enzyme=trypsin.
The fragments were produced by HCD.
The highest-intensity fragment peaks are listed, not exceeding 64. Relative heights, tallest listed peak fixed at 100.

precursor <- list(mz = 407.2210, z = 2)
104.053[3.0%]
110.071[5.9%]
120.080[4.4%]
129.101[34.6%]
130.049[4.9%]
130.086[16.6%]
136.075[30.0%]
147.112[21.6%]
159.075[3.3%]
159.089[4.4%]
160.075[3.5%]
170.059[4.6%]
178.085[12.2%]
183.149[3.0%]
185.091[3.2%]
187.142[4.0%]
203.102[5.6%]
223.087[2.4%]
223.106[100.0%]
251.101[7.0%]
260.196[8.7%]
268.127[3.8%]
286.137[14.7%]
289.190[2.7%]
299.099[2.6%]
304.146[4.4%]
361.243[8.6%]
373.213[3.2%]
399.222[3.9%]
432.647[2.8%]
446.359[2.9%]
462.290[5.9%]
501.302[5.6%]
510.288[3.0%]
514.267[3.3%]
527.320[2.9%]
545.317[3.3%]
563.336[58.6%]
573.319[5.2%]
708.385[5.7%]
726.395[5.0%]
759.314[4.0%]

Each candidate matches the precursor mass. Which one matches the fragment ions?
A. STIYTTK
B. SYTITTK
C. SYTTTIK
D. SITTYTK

The answer is C. The b and y ions that match come to 2 for A, 5 for B, 7 for C and 2 for D.

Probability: 99%
Explained peaks: 129.101 [y1-H2O+], 130.086 [y1-NH3+], 136.075 [immonium Y], 147.112 [y1+], 185.091 [TT-H2O internal], 203.102 [TT internal], 223.106 [a2+], 251.101 [b2+], 260.196 [y2+], 286.137 [TTT-H2O internal], 304.146 [TTT internal], 361.243 [y3+], 462.290 [y4+], 563.336 [y5+], 708.385 [y6-H2O+], 726.395 [y6+]